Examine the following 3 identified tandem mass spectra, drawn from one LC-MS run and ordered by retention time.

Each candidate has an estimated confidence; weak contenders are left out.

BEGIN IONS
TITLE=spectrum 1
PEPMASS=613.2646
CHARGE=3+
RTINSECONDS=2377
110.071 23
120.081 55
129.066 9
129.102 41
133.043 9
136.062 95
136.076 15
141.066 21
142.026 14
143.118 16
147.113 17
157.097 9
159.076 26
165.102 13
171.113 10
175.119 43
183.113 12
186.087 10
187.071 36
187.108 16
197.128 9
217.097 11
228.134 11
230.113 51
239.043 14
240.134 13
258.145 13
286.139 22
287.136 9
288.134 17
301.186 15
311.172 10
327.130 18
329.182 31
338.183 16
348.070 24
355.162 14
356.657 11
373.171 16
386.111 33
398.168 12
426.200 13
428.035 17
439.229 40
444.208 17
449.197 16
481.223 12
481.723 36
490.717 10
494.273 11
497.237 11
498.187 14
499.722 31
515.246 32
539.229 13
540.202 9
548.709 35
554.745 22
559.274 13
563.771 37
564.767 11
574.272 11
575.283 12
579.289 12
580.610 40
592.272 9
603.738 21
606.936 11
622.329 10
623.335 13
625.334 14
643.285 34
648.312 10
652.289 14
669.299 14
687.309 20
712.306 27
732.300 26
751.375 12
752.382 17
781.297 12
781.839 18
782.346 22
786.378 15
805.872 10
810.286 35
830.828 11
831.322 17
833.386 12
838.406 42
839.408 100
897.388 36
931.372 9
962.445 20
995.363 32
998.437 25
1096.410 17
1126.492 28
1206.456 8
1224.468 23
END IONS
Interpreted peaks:
- y1, 175.119
- y2, 338.183
- y3, 439.229
- y5, 643.285
- y6, 810.286
- y8, 995.363
- y8^2, 498.187
- y9, 1096.410
- y9^2, 548.709
- y11, 1224.468
- b2, 187.071
- b3, 286.139
- b4, 373.171
- b5, 444.208
- b6, 515.246
- y5-CH4SO, 579.289
- y6-H3PO4, 712.306
- y6-H3PO4^2, 356.657
- y8-H3PO4, 897.388
- y8-H3PO4^2, 449.197
- y9-H3PO4, 998.437
- y9-H3PO4^2, 499.722
- y9-NH3^2, 540.202
- y11-H3PO4, 1126.492
- y11-H2O, 1206.456
- y11-H2O^2, 603.738
- b4-H2O, 355.162
- b5-H2O, 426.200
- b6-H2O, 497.237
- a2, 159.076
- a3, 258.145
- parent-H3PO4^3, 580.610
- internal-AVG, 228.134
- internal-SAA, 230.113
- internal-TGQ, 287.136
- internal-VSAA, 329.182
- Y immonium, 136.076
Top hit: ADVSAAVGATGQS[Phospho]GM[Oxidation]TYR
Conf.: 99%
Close rivals: none
Calculated monoisotopic mass: 1836.7713 Da | Backbone bonds with an ion: 13 of 17 | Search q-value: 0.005 | Protein's organism: Pseudomonas aeruginosa | Specificity: one end was not made by the enzyme | Order taken from the database: A1-D2, G8-A9, G11-Q12, G14-M15

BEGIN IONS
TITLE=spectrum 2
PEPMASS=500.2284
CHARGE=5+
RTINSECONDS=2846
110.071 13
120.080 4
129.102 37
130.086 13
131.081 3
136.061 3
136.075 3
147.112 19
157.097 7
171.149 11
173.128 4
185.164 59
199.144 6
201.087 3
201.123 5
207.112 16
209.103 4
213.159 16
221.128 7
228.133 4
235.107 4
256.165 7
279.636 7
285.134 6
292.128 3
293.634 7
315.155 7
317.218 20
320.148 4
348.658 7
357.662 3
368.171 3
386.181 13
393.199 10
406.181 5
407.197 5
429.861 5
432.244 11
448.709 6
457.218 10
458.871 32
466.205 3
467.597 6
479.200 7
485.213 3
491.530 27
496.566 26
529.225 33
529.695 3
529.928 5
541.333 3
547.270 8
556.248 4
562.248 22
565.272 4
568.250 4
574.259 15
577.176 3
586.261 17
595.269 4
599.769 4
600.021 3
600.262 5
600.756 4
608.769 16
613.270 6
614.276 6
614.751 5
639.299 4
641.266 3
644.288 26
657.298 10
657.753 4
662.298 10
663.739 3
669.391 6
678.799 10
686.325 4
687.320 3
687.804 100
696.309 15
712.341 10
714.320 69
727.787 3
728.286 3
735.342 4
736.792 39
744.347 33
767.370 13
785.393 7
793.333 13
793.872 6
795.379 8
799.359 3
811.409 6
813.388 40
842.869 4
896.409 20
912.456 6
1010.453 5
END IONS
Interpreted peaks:
- y1, 147.112
- y3, 317.218
- y4, 432.244
- y5, 547.270
- y6, 662.298
- y7, 799.359
- y8, 896.409
- y8^2, 448.709
- y9, 1010.453
- y10^2, 574.259
- y11^2, 657.753
- y13^2, 736.792
- y13^3, 491.530
- y14^2, 793.333
- y14^3, 529.225
- y15^2, 842.869
- y15^3, 562.248
- y16^3, 595.269
- y17^3, 614.276
- b3, 386.181
- b4, 457.218
- b5, 586.261
- b5^2, 293.634
- b6, 657.298
- b7, 714.320
- b7^2, 357.662
- b8, 813.388
- b8^2, 407.197
- b9, 912.456
- y1-H2O, 129.102
- y1-NH3, 130.086
- y6-H2O, 644.288
- y11-H3PO4^2, 608.769
- y13-H3PO4^2, 687.804
- y13-H2O^2, 727.787
- y13-NH3^2, 728.286
- b3-H2O, 368.171
- b5-H2O, 568.250
- b6-H2O^2, 320.148
- b7-H2O, 696.309
- b7-H2O^2, 348.658
- b8-H2O, 795.379
- a2, 221.128
- a7, 686.325
- a8, 785.393
- internal-GV, 157.097
- internal-VV-CO, 171.149
- internal-IS-CO, 173.128
- internal-VI-CO, 185.164
- internal-VV, 199.144
- internal-AE, 201.087
- internal-IS, 201.123
- internal-HA, 209.103
- internal-VI, 213.159
- internal-AGV, 228.133
- internal-GVV, 256.165
- internal-FH, 285.134
- internal-FHAE, 485.213
- H immonium, 110.071
- F immonium, 120.080
Top hit: TFHAEAGVVISAS[Phospho]HNPHDDN[Deamidated]GIK
Conf.: 90%
Close rivals: none
Calculated monoisotopic mass: 2496.1071 Da | Backbone bonds with an ion: 18 of 22 | Protein's organism: Pseudomonas aeruginosa | Order taken from the database: T1-H3, S11-A12, G21-I22

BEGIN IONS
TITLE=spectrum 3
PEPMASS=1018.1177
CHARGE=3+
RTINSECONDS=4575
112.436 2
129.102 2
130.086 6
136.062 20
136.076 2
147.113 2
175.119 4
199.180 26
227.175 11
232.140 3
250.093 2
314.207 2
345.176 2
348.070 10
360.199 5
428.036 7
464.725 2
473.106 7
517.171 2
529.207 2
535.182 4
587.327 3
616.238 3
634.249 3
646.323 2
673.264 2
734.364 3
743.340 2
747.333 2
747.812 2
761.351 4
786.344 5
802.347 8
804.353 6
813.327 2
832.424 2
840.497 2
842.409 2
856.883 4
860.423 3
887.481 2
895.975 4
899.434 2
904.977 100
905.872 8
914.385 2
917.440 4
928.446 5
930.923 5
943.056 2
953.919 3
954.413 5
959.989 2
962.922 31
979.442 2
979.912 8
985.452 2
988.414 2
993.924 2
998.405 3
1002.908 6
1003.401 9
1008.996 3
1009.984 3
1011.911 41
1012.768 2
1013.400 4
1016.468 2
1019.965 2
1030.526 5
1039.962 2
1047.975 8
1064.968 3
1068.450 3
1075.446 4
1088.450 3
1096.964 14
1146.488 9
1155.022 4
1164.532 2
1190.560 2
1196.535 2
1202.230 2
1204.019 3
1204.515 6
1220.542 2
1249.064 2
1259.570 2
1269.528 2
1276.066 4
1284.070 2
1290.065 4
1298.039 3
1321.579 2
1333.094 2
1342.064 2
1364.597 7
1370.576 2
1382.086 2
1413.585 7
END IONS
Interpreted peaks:
- y1, 175.119
- y2, 232.140
- y4, 360.199
- y6, 587.327
- y7, 734.364
- y9, 928.446
- y9^2, 464.725
- y14^2, 747.812
- y15^2, 813.327
- y17^2, 905.872
- y19^2, 1011.911
- y20^2, 1068.450
- y21^2, 1096.964
- y22^2, 1146.488
- y23^2, 1204.019
- y24^2, 1269.528
- y25^2, 1298.039
- y28^2, 1413.585
- b2, 227.175
- b3, 314.207
- b7, 646.323
- b8, 761.351
- b9, 860.423
- b10, 917.440
- b11, 1030.526
- y17-H3PO4^2, 856.883
- y19-H3PO4^2, 962.922
- y19-CH4SO^2, 979.912
- y19-H2O^2, 1002.908
- y19-NH3^2, 1003.401
- y21-H3PO4^2, 1047.975
- y21-CH4SO^2, 1064.968
- y21-NH3^2, 1088.450
- y23-H3PO4^2, 1155.022
- y24-H3PO4^2, 1220.542
- y25-H3PO4^2, 1249.064
- y28-H3PO4^2, 1364.597
- b8-H2O, 743.340
- b9-H2O, 842.409
- b10-H2O, 899.434
- a2, 199.180
- a9, 832.424
- parent-H3PO4^3, 985.452
- internal-ISGS, 345.176
- internal-PDGQM, 529.207
- y23^2 13C, 1204.515
Top hit: LISGSGMDVGLPDGQMGNS[Phospho]EVGHM[Oxidation]NLGAGR
Conf.: 99%
Close rivals: none
Calculated monoisotopic mass: 3051.3250 Da | Backbone bonds with an ion: 18 of 29 | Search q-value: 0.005 | Protein's organism: Pseudomonas aeruginosa | Specificity: one end was not made by the enzyme | Order taken from the database: G4-S5, P12-D13, G14-Q15, G17-V21, G22-H23, N25-L26, G27-A28

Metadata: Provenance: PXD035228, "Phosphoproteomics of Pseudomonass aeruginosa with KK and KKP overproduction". Species sampled: Pseudomonas aeruginosa PAO1. Recorded for this sample: strain: PAO1; genotype: overexpression of pfkA-pfkB-pfpC (KKP) from pHERD20T; treatment: L-arabinose induction; medium: LB with ampicillin. The protease used was trypsin. Spectra from Q Exactive HF, fragmentation method HCD.